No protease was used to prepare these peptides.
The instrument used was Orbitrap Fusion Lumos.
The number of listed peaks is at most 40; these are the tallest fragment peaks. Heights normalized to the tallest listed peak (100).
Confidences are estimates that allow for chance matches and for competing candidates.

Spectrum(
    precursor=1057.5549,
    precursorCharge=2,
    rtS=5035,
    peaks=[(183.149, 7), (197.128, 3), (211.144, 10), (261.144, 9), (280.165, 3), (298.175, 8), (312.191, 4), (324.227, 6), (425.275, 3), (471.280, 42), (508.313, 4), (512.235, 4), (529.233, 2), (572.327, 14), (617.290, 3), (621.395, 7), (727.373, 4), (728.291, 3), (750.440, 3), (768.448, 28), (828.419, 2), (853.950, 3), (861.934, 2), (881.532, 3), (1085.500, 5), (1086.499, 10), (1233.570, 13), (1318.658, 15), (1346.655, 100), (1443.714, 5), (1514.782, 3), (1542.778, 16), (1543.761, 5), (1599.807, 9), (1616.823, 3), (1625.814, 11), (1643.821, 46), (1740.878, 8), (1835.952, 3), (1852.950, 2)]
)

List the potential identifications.
GERAELATEEFLPVTPILE
Confidence in the match: 99%

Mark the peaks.
261.144 (y2), 471.280 (y4), 572.327 (y5), 768.448 (y7), 881.532 (y8), 727.373 (b7), 828.419 (b8), 1086.499 (b10), 1233.570 (b11), 617.290 (b11²⁺), 1346.655 (b12), 1443.714 (b13), 1542.778 (b14), 1643.821 (b15), 1740.878 (b16), 750.440 (y7-H2O), 1625.814 (b15-H2O), 861.934 (b16-H2O²⁺), 1835.952 (b17-H2O), 1318.658 (a12), 1514.782 (a14), 183.149 (int LP-CO), 197.128 (int PV), 211.144 (int LP), 280.165 (int PVT-H2O), 298.175 (int PVT), 312.191 (int TPI), 324.227 (int PIL), 425.275 (int TPIL), 508.313 (int PVTPI), 621.395 (int PVTPIL)

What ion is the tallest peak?
m/z: 1346.655 | Ion: b12 | Description: the first 12 residues (GERAELATEEFL), charge 1+

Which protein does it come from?
26S proteasome non-ATPase regulatory subunit 2 (PSMD2, Q13200), residues 877 to 895.

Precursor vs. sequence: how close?
Calculated m/z: 1057.5544; error: +0.4 ppm.